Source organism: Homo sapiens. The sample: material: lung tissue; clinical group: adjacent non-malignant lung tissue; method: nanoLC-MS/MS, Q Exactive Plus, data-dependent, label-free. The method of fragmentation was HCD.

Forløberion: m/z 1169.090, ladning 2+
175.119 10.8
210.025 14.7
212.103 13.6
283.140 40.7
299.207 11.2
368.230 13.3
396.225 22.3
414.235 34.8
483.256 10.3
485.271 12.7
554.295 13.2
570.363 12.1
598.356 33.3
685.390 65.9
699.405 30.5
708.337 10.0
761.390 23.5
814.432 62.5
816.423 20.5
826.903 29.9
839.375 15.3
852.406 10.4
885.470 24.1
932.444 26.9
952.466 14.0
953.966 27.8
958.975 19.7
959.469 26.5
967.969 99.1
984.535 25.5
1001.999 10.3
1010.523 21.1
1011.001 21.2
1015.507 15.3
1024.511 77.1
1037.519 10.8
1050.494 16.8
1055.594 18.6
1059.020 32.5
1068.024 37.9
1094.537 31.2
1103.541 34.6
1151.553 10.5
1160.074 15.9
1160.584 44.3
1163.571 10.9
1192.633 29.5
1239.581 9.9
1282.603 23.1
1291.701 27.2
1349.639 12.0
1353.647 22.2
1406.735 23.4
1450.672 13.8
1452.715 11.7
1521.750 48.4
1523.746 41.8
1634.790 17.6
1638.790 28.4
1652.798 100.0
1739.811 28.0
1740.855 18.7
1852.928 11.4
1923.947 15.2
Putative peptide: KVADALTN(deam)AVAHVDDMPNALSAL - 0.99
Modified residues: deamidation on N8 | Intensity explained: 81% | Bonds covered: 19 of 22 | From protein: Hemoglobin subunit alpha (HBA1, P69905) | Residues: 62-84 | Species: Homo sapiens
Matched peaks: {"1652.798": "b16", "967.969": "b19(2+)", "1024.511": "b20(2+)", "685.390": "y7", "814.432": "b8", "1521.750": "b15", "1160.584": "prec-17(2+)", "1523.746": "y15", "283.140": "int. PNA", "1068.024": "b21(2+)", "414.235": "b4", "1103.541": "b22(2+)", "598.356": "b6", "1059.020": "b21-18(2+)", "1094.537": "b22-18(2+)", "699.405": "b7", "826.903": "b16(2+)", "1192.633": "b12", "1638.790": "y16", "1739.811": "y17", "953.966": "y19-17(2+)", "1291.701": "b13", "932.444": "b18(2+)", "984.535": "b10", "885.470": "b9", "761.390": "b15(2+)", "1406.735": "b14", "1282.603": "y12", "396.225": "b4-18", "1353.647": "y13", "816.423": "y8", "1634.790": "b16-18", "1160.074": "prec-18(2+)", "1015.507": "b20-18(2+)", "1923.947": "y19", "212.103": "int. PN", "554.295": "int. PNALSA", "485.271": "b5", "570.363": "a6", "1452.715": "y14", "1852.928": "y18", "299.207": "b3", "483.256": "int. PNALS"}